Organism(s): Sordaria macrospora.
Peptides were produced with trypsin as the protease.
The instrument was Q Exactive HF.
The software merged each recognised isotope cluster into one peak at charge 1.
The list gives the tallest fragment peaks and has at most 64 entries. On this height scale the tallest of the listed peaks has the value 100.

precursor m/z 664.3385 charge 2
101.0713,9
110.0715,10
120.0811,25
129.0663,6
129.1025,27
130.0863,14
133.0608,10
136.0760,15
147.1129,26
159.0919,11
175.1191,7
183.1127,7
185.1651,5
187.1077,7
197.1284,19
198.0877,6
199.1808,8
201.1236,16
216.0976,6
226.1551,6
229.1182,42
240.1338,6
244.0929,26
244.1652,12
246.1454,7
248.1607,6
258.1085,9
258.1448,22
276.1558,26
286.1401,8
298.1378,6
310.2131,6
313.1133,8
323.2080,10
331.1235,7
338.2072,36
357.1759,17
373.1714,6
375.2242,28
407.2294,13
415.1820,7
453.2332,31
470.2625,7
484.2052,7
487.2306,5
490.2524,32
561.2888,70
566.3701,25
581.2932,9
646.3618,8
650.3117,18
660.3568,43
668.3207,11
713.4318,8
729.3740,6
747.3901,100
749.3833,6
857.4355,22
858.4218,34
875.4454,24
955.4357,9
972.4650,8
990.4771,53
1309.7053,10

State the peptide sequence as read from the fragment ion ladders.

The precursor at m/z 664.3385 with charge 2+ has a neutral mass of 1326.662 Da.

The y series is read from the C-terminus and starts from water plus a proton (19.018):
y1 147.1129: +128.0951 = K
y2 276.1558: +129.0429 = E
y3 375.2242: +99.0684 = V
y4 490.2524: +115.0282 = D
y5 561.2888: +71.0364 = A
y6 660.3568: +99.0680 = V
y7 747.3901: +87.0333 = S
y8 875.4454: +128.0553 = Q
y9 990.4771: +115.0317 = D
Final y -> MH+: 337.19 = a stretch of undetermined residues

b fragments, read from the N-terminus, starting with one proton (1.007):
b ion 338.2072: +337.1999 = a stretch of undetermined residues
b ion 453.2332: +115.0260 = D
b ion 581.2932: +128.0600 = Q
b ion 668.3207: +87.0275 = S

So far the sequence reads [337.1999]DQSVADVEK, with masses in place of the unread parts.

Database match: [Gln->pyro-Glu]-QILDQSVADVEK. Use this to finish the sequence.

Gap 337.1999 -> [Gln->pyro-Glu]-QIL (337.200)
Whole peptide: calculated 1326.667 Da, measured 1326.662.

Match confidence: 99%
Annotation: 147.11 = y(1); 276.16 = y(2); 375.22 = y(3); 490.25 = y(4); 561.29 = y(5); 660.36 = y(6); 747.39 = y(7); 875.45 = y(8); 990.48 = y(9); 338.21 = b(3); 453.23 = b(4); 581.29 = b(5); 668.32 = b(6); 129.10 = y(1)-H2O; 130.09 = y(1)-NH3; 258.14 = y(2)-H2O; 729.37 = y(7)-H2O; 857.44 = y(8)-H2O; 858.42 = y(8)-NH3; 972.47 = y(9)-H2O; 487.23 = y(9)-NH3^2+; 650.31 = b(6)-H2O; 749.38 = b(7)-H2O; 197.13 = a(2); 310.21 = a(3); 187.11 = SV internal; 198.09 = QS-H2O internal; 201.12 = LD-CO internal; 216.10 = QS internal; 229.12 = LD internal; 244.09 = DQ internal; 286.14 = VAD internal; 313.11 = DQS-H2O internal; 331.12 = DQS internal; 357.18 = LDQ internal; 373.17 = SVAD internal; 415.18 = ADVE internal; 470.26 = ILDQ internal; 101.07 = imm(Q)